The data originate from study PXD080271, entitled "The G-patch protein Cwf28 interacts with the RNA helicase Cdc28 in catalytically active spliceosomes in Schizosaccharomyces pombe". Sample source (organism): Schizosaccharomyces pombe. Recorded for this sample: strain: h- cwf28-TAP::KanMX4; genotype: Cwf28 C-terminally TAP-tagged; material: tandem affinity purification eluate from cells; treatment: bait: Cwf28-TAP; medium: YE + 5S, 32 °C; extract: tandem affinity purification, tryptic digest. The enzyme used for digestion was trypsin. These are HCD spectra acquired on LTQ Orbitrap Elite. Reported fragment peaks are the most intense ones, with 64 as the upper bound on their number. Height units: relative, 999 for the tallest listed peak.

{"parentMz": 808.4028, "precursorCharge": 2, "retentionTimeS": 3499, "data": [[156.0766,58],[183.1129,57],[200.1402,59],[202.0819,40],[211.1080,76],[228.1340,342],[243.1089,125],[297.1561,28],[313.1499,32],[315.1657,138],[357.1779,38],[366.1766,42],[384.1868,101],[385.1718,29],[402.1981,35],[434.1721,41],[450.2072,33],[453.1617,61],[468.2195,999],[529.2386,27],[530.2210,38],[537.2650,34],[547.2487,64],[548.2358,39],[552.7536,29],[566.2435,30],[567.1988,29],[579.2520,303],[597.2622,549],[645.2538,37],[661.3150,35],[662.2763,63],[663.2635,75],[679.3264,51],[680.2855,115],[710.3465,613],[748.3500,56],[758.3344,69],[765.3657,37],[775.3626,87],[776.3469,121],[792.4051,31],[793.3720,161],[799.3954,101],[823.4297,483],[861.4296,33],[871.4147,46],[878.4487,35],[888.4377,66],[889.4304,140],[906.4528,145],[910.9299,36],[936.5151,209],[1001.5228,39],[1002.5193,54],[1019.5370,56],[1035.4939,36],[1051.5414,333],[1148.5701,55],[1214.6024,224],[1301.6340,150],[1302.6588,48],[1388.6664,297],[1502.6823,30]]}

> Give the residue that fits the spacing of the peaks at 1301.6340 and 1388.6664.
Here the gap is 87.0324, a match for serine (S) with its residue mass of 87.0320.

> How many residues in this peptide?
Number of residues: 14.

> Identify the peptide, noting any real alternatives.
1. LNSSYDLLIEPQSH [very high, 99%]

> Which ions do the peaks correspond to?
y1 156.0766 | a2 200.1402 | internal-NS 202.0819 | b2-NH3 211.1080 | b2 228.1340 | y2 243.1089 | b3-H2O 297.1561 | internal-PQS 313.1499 | b3 315.1657 | b4-H2O 384.1868 | b4-NH3 385.1718 | b4 402.1981 | y4-H2O 450.2072 | internal-SSYD 453.1617 | y4 468.2195 | b5-H2O 547.2487 | b5-NH3 548.2358 | y5-H2O 579.2520 | y5 597.2622 | b6-H2O 662.2763 | b6-NH3 663.2635 | b6 680.2855 | y6 710.3465 | b7-H2O 775.3626 | b7-NH3 776.3469 | b7 793.3720 | precursor-H2O 2+ 799.3954 | y7 823.4297 | b8-H2O 888.4377 | b8-NH3 889.4304 | b8 906.4528 | y8 936.5151 | b9-H2O 1001.5228 | b9-NH3 1002.5193 | b9 1019.5370 | y9 1051.5414 | y10 1214.6024 | y11 1301.6340 | y12 1388.6664

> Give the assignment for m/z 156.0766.
The peak at m/z 156.0766 comes from y1, that is, the last residue (H), charge 1+.

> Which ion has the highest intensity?
The peak at m/z 468.2195 is the ion y4, which here means the last 4 residues (PQSH), charge 1+.

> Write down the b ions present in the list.
b2, b3, b4, b6, b7, b8 and b9.

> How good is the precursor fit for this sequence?
Computed m/z 808.4018, giving +1.3 ppm error.